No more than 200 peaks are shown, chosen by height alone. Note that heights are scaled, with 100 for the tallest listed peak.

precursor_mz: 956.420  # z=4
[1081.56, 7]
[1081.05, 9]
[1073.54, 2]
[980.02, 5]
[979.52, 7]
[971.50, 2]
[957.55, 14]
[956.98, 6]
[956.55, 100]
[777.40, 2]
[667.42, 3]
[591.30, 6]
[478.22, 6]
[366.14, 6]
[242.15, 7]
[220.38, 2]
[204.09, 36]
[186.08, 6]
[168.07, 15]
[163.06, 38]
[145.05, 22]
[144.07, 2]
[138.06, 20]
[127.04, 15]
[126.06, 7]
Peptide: LQLQALQQN(+1864.63)GSSVLSEDK
Chance of being right: 90%
Chemical formula: C152H256N26O86 | Cleavages seen: 5 of 17 | Protein match: Angiotensin-converting enzyme 2 (ACE2, Q9BYF1) | Location: 95-112 | Organism: Homo sapiens | Observed mass: 3821.651 Da | Order taken from the database: L1-Q2, L3-L6, Q7-S11, S12-V13, S15-K18
Matched peaks: HexNAc fragment oxonium at 138.06, HexNAc fragment oxonium at 144.07, HexNAc-2H2O oxonium at 168.07, HexNAc-H2O oxonium at 186.08, HexNAc oxonium at 204.09, b2 at 242.15, HexHexNAc oxonium at 366.14, y4 at 478.22, y5 at 591.30, b6 at 667.42, y7 at 777.40, Y0 2+ at 979.52, Y0 2+ isotope at 980.02, Y1 2+ at 1081.05, Y1 2+ isotope at 1081.56

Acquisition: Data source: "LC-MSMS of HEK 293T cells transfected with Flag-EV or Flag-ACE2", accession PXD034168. Source species: Homo sapiens. Affinity purification–mass spectrometry to identify proteins interacting with the SARS-CoV-2 entry receptor ACE2. HEK293T cells were transfected with Flag-tagged ACE2 or Flag empty vector, lysates were immunoprecipitated with anti-FLAG beads, and the whole gel lane was analysed in two replicates per condition. Conditions of this sample: strain: HEK293T; material: cell lysate; genotype: Flag-ACE2 overexpression; treatment: bait: Flag-ACE2; extract: anti-FLAG M2 immunoprecipitation, whole gel lane. Peptides were produced with trypsin as the protease. The fragmentation method was HCD, and the measurements were made on Q Exactive HF.